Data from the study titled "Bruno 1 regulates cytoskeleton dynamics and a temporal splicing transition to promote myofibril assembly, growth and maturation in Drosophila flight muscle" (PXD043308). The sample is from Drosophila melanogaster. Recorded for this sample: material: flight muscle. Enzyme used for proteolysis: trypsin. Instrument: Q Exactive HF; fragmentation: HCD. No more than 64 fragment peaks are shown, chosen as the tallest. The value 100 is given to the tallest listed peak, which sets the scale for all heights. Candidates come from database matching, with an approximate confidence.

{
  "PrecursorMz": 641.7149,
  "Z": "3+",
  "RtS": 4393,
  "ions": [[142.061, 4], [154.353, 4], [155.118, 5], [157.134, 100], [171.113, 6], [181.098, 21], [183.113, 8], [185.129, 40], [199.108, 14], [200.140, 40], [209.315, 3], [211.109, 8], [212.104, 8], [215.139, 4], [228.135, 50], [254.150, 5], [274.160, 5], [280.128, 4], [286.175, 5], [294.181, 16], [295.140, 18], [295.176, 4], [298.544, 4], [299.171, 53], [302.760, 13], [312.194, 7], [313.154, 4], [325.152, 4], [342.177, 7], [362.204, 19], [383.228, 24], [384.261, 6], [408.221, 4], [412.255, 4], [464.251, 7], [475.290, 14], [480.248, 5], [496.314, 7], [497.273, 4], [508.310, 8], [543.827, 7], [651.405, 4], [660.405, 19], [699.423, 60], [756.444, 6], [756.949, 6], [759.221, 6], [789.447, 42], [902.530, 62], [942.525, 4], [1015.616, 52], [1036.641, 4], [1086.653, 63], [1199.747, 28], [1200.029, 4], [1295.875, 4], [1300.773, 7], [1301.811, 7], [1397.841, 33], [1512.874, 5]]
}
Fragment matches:
a2: 157.134
int LG: 171.113
int PT-18: 181.098
b2: 185.129
int PT: 199.108
int LN-28: 200.140
int NP: 212.104
int TL: 215.139
int LN: 228.135
int TLA: 286.175
int PTL-18: 294.181
int NPT-18: 295.140
b3: 299.171
int PTL: 312.194
int NPT: 313.154
int NLN: 342.177
y4: 362.204
int PTLA: 383.228
a4: 384.261
b4: 412.255
y5: 475.290
int PTLAL: 496.314
y9(2+): 508.310
y10(2+): 543.827
y6: 660.405
y13(2+): 699.423
y14(2+): 756.444
y14(2+) iso1: 756.949
y7: 789.447
y8: 902.530
y9: 1015.616
y10: 1086.653
y11: 1199.747
y12: 1300.773
y13: 1397.841
Possible peptides:
1. ALNLNPTLALIEK[Carbamidomethyl]LGGTK (prob. 90%)
Modified residues: carbamidomethylation on K13
Elemental formula: C86H151N23O26
Mass error: +1.5 ppm
Bonds covered: 13 of 17
Precursor neutral mass: 1922.123 Da
Stretches of unproven order: A1-L2, G15-K18